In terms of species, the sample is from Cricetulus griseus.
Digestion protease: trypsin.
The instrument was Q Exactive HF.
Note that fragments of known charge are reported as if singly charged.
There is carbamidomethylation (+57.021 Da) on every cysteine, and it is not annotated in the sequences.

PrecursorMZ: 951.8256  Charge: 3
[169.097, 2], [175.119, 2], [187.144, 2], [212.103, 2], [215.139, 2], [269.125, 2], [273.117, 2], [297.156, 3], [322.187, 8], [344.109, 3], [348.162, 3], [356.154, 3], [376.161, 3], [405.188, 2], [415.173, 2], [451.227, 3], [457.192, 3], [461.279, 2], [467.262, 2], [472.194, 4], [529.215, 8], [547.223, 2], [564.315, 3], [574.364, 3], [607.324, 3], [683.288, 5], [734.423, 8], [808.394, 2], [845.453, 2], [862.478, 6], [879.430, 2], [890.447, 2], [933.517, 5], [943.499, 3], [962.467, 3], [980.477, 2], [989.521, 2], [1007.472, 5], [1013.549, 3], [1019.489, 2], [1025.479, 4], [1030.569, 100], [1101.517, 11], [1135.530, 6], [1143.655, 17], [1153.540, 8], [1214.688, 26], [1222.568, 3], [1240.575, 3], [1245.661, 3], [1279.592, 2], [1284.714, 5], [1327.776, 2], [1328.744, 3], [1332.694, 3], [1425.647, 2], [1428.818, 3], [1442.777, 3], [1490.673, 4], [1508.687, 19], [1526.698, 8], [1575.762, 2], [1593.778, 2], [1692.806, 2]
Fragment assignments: 175.119: y(1); 322.187: y(2); 451.227: y(3); 564.315: y(4); 734.423: y(6); 862.478: y(7); 933.517: y(8); 467.262: y(8)^2+; 1030.569: y(9); 1143.655: y(10); 1214.688: y(11); 1327.776: y(12); 1428.818: y(13); 376.161: b(5); 547.223: b(8); 1025.479: b(14); 1153.540: b(15); 1240.575: b(16); 1425.647: b(18); 1526.698: b(19); 845.453: y(7)-NH3; 1013.549: y(9)-NH3; 1332.694: y(28)-H2O^2+; 415.173: b(6)-H2O; 472.194: b(7)-H2O; 529.215: b(8)-H2O; 683.288: b(10)-H2O; 1007.472: b(14)-H2O; 1135.530: b(15)-H2O; 1222.568: b(16)-H2O; 1279.592: b(17)-H2O; 1508.687: b(19)-H2O; 1692.806: b(21)-H2O; 169.097: int. PA; 187.144: int. TI-CO; 212.103: int. GGP; 215.139: int. TI; 269.125: int. GGGP; 273.117: int. QSG; 297.156: int. PAQ
Peptide matches: {"GGGGFGGGPGPGGLQSGQTIALPAQGLIEFR": 0.99}
Chemical formula: C126H197N37O39; Monoisotopic mass: 2852.4569 Da; Intensity explained: 80%